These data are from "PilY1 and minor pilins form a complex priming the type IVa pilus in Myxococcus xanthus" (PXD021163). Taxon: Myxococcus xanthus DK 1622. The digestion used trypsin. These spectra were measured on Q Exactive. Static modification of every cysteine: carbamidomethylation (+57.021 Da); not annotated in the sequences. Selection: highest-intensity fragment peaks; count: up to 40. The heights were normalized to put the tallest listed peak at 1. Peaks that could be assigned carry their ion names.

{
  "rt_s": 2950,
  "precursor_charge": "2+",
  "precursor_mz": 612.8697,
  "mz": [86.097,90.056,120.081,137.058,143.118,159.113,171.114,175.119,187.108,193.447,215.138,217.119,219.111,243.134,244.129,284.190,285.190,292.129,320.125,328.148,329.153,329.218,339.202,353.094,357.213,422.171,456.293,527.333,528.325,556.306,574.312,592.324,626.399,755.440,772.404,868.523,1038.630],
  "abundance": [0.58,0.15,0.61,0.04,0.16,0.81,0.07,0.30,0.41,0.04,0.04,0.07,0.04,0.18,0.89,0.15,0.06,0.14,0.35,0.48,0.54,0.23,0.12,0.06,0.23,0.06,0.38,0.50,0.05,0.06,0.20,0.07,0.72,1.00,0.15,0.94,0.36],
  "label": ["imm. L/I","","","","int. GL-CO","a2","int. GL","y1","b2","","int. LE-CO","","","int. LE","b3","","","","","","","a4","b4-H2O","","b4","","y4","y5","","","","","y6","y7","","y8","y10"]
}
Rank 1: SVGLLEVAPALR
Conf.: confident, 99%
PTMs: none
Molecular formula: C55H97N15O16
Precursor error: +0.9 ppm
Matched intensity: 71%
Bond coverage: 8 of 11
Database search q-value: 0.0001
Organism: Myxococcus xanthus